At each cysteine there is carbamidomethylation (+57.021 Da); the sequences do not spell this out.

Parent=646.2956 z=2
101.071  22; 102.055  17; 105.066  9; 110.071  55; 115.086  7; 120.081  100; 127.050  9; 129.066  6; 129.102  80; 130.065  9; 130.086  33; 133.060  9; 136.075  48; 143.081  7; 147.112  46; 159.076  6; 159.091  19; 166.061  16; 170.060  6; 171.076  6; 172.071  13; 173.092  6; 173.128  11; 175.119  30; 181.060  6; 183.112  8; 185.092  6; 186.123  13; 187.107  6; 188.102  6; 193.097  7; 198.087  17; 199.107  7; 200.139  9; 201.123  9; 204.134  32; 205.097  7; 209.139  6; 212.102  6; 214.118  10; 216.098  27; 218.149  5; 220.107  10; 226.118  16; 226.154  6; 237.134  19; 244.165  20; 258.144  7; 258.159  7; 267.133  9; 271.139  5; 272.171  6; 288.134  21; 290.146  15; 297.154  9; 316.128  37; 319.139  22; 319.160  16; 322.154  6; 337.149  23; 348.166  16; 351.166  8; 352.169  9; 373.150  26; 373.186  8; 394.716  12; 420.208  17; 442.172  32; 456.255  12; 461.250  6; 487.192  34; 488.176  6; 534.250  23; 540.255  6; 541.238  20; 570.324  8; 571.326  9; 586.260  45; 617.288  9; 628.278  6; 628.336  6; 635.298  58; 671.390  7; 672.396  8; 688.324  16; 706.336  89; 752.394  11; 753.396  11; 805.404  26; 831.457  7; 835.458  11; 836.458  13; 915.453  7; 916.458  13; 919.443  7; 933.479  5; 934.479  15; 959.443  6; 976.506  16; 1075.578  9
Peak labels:
- imm(Q), 101.071
- imm(F), 120.081
- y1-H2O+, 129.102
- y1-NH3+, 130.086
- y1+, 147.112
- y2-H2O+, 186.123
- y2-NH3+, 187.107
- y2+, 204.134
- int GNV, 271.139
- a3+, 288.134
- b3+, 316.128
- int FGN, 319.139
- y3+, 319.160
- b4+, 373.150
- y4+, 420.208
- b5+, 487.192
- y5+, 534.250
- b6+, 586.260
- y6-H2O+, 617.288
- y6+, 635.298
- y7-H2O+, 688.324
- y7+, 706.336
- y8+, 805.404
- y9+, 919.443
- y10-NH3+, 959.443
Ranking:
1. (-17.03)-QGFGNVATNTDGK | 90%
Mods: cyclisation to pyroglutamate on the N-terminus
Monoisotopic mass: 1290.5840 Da
Precursor mass error: -5.7 ppm
Matched intensity: 47%
From protein: Fibrinogen beta chain (FGB, P02675)
Protein positions: 301-313
Protein's organism: Homo sapiens
Order taken from the database: Q1-F3

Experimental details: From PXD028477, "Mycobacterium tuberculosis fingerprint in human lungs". The study covers Homo sapiens and Mycobacterium tuberculosis H37Rv. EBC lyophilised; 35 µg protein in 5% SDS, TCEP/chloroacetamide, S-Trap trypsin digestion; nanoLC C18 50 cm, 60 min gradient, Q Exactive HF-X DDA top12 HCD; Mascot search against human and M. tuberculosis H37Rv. Conditions of this sample: material: exhaled breath condensate; extract: total protein, trypsin digest. Proteolytic enzyme: trypsin. Spectra were acquired on Q Exactive HF-X.